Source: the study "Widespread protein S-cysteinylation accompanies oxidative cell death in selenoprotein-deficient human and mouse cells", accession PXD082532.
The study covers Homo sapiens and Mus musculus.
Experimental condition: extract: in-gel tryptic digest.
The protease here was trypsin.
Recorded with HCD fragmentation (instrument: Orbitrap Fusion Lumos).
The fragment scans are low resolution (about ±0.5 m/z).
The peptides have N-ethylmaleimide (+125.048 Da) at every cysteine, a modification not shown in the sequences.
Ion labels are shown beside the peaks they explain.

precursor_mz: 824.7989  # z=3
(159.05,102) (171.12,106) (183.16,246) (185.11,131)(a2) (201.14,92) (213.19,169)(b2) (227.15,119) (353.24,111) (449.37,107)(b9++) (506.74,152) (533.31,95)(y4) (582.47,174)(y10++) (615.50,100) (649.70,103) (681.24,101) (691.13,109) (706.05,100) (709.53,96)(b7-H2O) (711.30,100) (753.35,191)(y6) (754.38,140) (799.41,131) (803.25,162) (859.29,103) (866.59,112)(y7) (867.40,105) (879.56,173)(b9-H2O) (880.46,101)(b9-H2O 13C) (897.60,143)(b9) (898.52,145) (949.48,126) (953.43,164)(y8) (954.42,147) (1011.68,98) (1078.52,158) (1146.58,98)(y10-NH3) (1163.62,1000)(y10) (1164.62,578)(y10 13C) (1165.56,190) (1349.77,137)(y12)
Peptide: IVTVNSILGIISVPLSIGYCASK (90%)
Bond coverage: 8 of 22
Protein match: Dehydrogenase/reductase SDR family member 7 (DHRS7, Q9Y394)
Precursor neutral mass: 2471.375 Da